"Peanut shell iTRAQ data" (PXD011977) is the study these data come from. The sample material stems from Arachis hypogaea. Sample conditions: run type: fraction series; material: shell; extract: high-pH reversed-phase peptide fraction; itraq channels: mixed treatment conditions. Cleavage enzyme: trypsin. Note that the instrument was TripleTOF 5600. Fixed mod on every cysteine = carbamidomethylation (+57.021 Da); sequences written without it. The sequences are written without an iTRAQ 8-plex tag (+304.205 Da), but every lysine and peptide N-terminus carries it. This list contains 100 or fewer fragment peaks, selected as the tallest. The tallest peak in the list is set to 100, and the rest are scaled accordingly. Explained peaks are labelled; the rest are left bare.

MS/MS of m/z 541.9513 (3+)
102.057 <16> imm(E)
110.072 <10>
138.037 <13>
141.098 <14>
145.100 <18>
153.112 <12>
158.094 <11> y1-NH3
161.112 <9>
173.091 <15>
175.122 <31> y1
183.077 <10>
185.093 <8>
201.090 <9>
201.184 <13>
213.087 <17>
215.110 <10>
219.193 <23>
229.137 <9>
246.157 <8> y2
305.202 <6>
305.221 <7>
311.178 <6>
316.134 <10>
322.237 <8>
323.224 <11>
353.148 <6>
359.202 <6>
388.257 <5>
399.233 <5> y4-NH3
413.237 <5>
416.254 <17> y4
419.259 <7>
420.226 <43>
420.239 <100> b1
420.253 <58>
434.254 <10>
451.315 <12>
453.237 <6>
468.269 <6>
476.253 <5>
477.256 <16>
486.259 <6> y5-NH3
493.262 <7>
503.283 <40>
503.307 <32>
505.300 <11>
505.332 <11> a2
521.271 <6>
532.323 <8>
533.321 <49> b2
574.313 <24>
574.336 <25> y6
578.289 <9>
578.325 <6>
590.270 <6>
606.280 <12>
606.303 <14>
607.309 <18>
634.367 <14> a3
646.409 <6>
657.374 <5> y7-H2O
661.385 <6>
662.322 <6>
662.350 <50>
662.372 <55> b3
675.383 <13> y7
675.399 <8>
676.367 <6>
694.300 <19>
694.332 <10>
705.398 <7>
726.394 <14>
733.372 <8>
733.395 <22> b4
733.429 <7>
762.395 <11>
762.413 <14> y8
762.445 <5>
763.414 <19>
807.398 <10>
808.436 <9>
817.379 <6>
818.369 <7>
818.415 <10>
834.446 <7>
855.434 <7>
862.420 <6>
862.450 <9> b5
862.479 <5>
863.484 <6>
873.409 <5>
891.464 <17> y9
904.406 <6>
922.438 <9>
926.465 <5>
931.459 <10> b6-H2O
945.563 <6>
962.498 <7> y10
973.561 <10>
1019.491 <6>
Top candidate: DIEAESTASGLAR
Confidence in the match: secure, 99%
Theoretical neutral mass: 1622.8418 Da
Intensity explained: 33%
Organism: Arachis hypogaea
Precursor neutral mass: 1622.832 Da
Probable second peptide in the scan: DGEPDLSNNFGR, charge 3, m/z 542.26; its peaks: b3 606.303, y6 694.332, y8 922.438, y9 1019.491